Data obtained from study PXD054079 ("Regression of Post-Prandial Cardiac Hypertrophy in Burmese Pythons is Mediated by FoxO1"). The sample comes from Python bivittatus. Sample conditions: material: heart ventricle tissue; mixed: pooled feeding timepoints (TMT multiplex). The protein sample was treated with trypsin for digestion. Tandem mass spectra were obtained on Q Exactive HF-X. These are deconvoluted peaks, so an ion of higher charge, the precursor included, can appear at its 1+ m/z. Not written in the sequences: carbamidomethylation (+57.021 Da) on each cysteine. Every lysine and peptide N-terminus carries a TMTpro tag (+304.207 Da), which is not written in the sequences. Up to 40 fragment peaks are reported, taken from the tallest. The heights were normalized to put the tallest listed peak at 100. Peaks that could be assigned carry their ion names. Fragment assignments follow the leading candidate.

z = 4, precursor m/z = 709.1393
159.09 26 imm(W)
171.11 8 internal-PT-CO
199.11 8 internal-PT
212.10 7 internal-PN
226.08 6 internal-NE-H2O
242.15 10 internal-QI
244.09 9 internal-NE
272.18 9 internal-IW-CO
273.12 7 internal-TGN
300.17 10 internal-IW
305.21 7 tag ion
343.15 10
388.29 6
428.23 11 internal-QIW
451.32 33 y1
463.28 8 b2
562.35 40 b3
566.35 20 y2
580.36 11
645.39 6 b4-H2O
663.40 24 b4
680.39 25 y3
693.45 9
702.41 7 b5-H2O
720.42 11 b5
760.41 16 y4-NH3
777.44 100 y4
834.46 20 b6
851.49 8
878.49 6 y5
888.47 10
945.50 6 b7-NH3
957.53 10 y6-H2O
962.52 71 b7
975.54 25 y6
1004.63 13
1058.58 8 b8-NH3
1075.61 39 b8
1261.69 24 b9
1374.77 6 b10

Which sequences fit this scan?
TGVTGNQIWLQINEPTPNDK 99%

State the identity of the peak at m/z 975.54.
The ion observed at m/z 975.54 is y6. It represents the last 6 residues (PTPNDK), charge 1+.

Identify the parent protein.
Myomesin-1 (LOC103059929, A0A9F2WCQ1), residues 109 to 128.

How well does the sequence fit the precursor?
m/z calculated: 709.1390. Resulting error: +0.5 ppm.